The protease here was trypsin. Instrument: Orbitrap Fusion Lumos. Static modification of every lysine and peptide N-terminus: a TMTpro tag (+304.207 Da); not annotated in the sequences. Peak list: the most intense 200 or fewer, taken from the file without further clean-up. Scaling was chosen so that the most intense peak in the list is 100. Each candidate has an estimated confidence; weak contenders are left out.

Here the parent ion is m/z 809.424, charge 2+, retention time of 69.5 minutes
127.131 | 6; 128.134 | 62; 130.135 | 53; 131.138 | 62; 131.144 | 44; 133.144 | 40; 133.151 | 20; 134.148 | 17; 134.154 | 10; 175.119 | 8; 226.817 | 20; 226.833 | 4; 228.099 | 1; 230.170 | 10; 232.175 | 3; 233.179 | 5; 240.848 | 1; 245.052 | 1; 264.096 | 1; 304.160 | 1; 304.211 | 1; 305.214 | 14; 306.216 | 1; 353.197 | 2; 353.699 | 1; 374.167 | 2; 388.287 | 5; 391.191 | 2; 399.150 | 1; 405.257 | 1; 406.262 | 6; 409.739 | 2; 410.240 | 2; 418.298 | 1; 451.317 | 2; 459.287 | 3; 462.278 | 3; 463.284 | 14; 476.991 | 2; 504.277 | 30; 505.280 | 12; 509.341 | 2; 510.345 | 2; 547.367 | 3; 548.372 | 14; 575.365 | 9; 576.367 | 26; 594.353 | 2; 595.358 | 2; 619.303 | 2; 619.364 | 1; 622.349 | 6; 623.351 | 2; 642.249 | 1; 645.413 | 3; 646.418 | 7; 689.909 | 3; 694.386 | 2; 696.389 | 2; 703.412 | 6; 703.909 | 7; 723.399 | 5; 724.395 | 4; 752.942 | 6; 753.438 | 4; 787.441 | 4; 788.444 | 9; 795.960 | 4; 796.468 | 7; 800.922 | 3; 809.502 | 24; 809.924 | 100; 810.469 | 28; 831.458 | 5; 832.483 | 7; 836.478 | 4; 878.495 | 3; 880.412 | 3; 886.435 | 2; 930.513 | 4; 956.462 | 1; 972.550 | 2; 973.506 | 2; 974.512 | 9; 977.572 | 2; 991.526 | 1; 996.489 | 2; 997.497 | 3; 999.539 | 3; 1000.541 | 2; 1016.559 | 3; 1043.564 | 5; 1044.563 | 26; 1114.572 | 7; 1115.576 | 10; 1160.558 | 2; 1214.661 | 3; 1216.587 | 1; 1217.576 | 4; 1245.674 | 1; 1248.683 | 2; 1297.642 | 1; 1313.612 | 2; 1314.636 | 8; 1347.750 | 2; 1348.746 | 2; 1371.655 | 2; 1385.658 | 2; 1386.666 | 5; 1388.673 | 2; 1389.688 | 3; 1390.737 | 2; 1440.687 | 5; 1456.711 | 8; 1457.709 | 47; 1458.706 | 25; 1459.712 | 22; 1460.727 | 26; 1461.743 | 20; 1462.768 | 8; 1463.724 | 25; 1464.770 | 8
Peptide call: PGYTLYDLSER, highly likely
Mods: only the fixed ones
Calculated monoisotopic mass: 1616.8371 Da
Cleavages seen: 10 of 10
Peptide ends: one end was not made by the enzyme
Order not shown by the fragments: none
Assignments:
175.12: y1
304.16: y2
391.19: y3
504.28: y4
619.30: y5
996.49: y8
1216.59: y10
459.29: b2
622.35: b3
723.40: b4
836.48: b5
999.54: b6
1114.57: b7
374.17: y3-17
594.35: a3
800.92: precursor-17(2+)
305.21: tag ion
127.13: tag reporter
128.13: tag reporter
130.14: tag reporter
131.14: tag reporter
131.14: tag reporter
133.14: tag reporter
133.15: tag reporter
134.15: tag reporter
134.15: tag reporter
306.22: tag ion isotope
505.28: y4 isotope
623.35: b3 isotope
1000.54: b6 isotope